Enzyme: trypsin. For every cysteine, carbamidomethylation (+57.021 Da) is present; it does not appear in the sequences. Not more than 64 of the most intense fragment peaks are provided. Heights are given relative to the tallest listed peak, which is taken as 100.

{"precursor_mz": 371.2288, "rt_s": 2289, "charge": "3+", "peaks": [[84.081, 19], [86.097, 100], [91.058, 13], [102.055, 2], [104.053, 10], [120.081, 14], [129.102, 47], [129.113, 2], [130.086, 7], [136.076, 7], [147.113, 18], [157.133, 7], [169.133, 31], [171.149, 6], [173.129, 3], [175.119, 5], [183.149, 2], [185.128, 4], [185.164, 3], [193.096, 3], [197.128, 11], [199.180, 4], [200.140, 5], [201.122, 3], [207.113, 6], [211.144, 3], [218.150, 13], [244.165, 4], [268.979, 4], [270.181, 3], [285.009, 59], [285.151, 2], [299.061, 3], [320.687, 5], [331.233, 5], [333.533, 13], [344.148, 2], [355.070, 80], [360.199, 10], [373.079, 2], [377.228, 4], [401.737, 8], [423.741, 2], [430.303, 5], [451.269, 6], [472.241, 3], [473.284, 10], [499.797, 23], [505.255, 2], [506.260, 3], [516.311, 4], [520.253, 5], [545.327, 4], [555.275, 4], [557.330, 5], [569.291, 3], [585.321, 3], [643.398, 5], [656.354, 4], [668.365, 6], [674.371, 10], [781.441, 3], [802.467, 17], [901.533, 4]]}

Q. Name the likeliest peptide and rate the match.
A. LPVKEDVIAK
Confidence: 99%

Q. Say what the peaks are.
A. {"y1": 147.113, "y2": 218.150, "y3": 331.233, "y4": 430.303, "y5": 545.327, "y6": 674.371, "y7": 802.467, "y7^2": 401.737, "y8": 901.533, "y8^2": 451.269, "y9^2": 499.797, "y9^3": 333.533, "b2": 211.144, "b7": 781.441, "y1-18": 129.102, "y1-17": 130.086, "y2-18": 200.140, "y2-17": 201.122, "y6-18": 656.354, "a2": 183.149, "int EDV": 344.148, "int VKED": 472.241, "int PVKED": 569.291, "int PVKEDV": 668.365, "Imm-K-17": 84.081, "Imm-L/I": 86.097, "Imm-E": 102.055}